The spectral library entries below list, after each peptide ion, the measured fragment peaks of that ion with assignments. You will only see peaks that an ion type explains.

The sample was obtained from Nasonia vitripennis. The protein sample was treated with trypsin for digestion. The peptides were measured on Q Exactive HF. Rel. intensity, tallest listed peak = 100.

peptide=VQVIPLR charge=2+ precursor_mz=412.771
70.066 ... 39 <imm P>
72.081 ... 100 <imm V>
84.045 ... 12 <imm Q-NH3>
86.097 ... 54 <imm L/I>
175.119 ... 26 <y1>
200.139 ... 11 <a2>
211.107 ... 26 <b2-NH3>
228.134 ... 59 <b2>
327.202 ... 11 <b3>
367.244 ... 2 <y3-H2O>
368.229 ... 13 <y3-NH3>
385.255 ... 43 <y3>
498.336 ... 31 <y4>
597.406 ... 82 <y5>
708.437 ... 6 <y6-NH3>
ID confidence: fairly confident, 95%

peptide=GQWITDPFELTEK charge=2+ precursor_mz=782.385
120.081 ... 53 <imm F>
129.102 ... 38 <y1-H2O>
130.086 ... 12 <y1-NH3>
147.113 ... 27 <y1>
159.092 ... 100 <imm W>
169.061 ... 30 <b2-NH3>
186.087 ... 78 <b2>
197.128 ... 8 <IT-H2O internal>
215.139 ... 13 <IT internal>
217.134 ... 12 <PF-CO internal>
245.129 ... 8 <PF internal>
355.140 ... 10 <b3-NH3>
372.166 ... 63 <b3>
377.203 ... 18 <y3>
485.248 ... 10 <b4>
487.254 ... 12 <PFEL internal>
490.286 ... 12 <y4>
619.323 ... 13 <y5>
863.451 ... 100 <y7>
978.476 ... 22 <y8>
1079.526 ... 89 <y9>
1192.607 ... 36 <y10>
1378.692 ... 20 <y11>
ID confidence: confident, 99%

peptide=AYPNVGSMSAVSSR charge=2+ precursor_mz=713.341
136.076 ... 60 <imm Y>
175.119 ... 44 <y1>
207.112 ... 28 <a2>
244.129 ... 8 <VGS internal>
311.170 ... 26 <PNV internal>
349.181 ... 8 <y3>
358.172 ... 7 <NVGS internal>
519.286 ... 7 <y5>
587.779 ... 17 <y12-NH3++>
596.292 ... 74 <y12++>
606.316 ... 22 <y6>
737.353 ... 18 <y7>
824.391 ... 23 <y8>
881.415 ... 100 <y9>
980.486 ... 42 <y10>
1094.518 ... 19 <y11>
1191.571 ... 22 <y12>
ID confidence: confident, 99%